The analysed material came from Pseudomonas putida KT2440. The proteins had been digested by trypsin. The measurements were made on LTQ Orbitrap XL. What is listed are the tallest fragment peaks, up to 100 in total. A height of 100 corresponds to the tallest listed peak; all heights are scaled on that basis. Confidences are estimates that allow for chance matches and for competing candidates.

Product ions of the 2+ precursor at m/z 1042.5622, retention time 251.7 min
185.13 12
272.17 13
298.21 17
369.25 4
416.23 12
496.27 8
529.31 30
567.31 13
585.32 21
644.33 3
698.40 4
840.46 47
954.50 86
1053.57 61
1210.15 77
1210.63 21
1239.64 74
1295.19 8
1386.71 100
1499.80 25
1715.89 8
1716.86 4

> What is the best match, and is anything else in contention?
1. ALLASEIFWVNPVDLGSPR, very high, 99%

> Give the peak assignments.
272.17 y(2) +PR; 416.23 y(4) +GS; 529.31 y(5) +L; 644.33 y(6) +D; 840.46 y(8) +PV; 954.50 y(9) +N; 1053.57 y(10) +V; 1239.64 y(11) +W; 1386.71 y(12) +F; 1499.80 y(13) +I; 1715.89 y(15) +SE; 185.13 b(2) +AL; 298.21 b(3) +L; 369.25 b(4) +A; 585.32 b(6) +SE; 698.40 b(7) +I; 567.31 b(6)-H2O